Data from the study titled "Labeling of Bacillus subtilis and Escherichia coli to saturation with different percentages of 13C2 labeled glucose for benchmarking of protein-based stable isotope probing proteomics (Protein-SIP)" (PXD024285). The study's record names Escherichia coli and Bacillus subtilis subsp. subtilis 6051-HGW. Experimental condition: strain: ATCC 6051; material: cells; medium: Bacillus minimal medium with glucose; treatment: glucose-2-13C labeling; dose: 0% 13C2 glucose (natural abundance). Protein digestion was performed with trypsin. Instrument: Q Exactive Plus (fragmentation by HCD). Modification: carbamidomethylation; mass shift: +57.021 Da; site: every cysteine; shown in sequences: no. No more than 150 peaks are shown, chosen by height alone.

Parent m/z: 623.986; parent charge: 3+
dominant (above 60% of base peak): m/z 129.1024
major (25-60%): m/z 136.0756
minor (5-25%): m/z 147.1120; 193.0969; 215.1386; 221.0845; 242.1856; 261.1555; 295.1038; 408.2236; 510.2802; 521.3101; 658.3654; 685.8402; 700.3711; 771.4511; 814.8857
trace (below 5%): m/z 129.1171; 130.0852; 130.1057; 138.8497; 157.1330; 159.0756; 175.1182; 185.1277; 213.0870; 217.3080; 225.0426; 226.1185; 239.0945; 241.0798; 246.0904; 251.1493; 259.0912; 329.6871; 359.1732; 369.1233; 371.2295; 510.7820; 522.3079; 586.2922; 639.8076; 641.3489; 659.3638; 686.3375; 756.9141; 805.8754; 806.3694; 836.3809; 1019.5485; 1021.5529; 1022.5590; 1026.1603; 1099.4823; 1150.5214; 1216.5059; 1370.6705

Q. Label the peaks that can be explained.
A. 147.1120 y1, 261.1555 y2, 408.2236 y3, 521.3101 y4, 658.3654 y5, 329.6871 y5^2, 771.4511 y6, 1021.5529 y8, 1370.6705 y11, 685.8402 y11^2, 814.8857 y13^2, 586.2922 y14^3, 242.1856 b2, 371.2295 b3, 1099.4823 b9, 129.1024 y1-H2O, 130.0852 y1-NH3, 641.3489 y5-NH3, 805.8754 y13-H2O^2, 136.0756 imm Y, 130.1057 y1-H2O 13C, 659.3638 y5 13C, 686.3375 y11^2 13C, 1022.5590 y8 13C

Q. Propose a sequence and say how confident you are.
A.
- LKEEGYESYLHLFNK 0.99